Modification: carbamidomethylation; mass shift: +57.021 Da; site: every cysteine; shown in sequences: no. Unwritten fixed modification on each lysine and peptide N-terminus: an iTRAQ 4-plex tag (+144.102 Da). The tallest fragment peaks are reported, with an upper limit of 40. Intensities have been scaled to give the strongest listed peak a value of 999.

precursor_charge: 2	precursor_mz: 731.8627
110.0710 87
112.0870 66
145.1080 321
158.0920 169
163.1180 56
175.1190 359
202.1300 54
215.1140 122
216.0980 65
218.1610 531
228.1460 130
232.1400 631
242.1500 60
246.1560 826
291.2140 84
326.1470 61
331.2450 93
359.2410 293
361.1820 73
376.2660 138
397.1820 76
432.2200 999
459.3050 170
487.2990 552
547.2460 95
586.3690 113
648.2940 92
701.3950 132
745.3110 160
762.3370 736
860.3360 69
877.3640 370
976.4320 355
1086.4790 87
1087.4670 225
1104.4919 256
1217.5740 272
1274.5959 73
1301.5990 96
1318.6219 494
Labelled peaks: 175.1190 [y1]; 232.1400 [y2]; 361.1820 [y3]; 432.2200 [y4]; 547.2460 [y5]; 648.2940 [y6]; 762.3370 [y7]; 877.3640 [y8]; 976.4320 [y9]; 1104.4919 [y10]; 1217.5740 [y11]; 246.1560 [b1]; 359.2410 [b2]; 487.2990 [b3]; 586.3690 [b4]; 701.3950 [b5]; 158.0920 [y1-NH3]; 215.1140 [y2-NH3]; 745.3110 [y7-NH3]; 860.3360 [y8-NH3]; 1086.4790 [y10-H2O]; 1087.4670 [y10-NH3]; 218.1610 [a1]; 331.2450 [a2]; 459.3050 [a3]; 216.0980 [int. NT]; 242.1500 [int. IQ]; 112.0870 [immonium R-NH3]; 145.1080 [tag ion]
Leading candidate: TIQVDNTDAEGR
Chance of being right: 99%
Also possible: none found
Modified residues: only the fixed ones
Theoretical neutral mass: 1461.7181 Da
Error: -5.0 ppm
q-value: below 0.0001
Protein match: Cytosol aminopeptidase (Lap3, Q9CPY7)
Location: 357-368
Organism: Mus musculus

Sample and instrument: The biological material was derived from Mus musculus. Sample details: material: sperm; itraq mix: Cmtm4 knockout and wild type. The proteins underwent trypsin digestion. Measured on Q Exactive.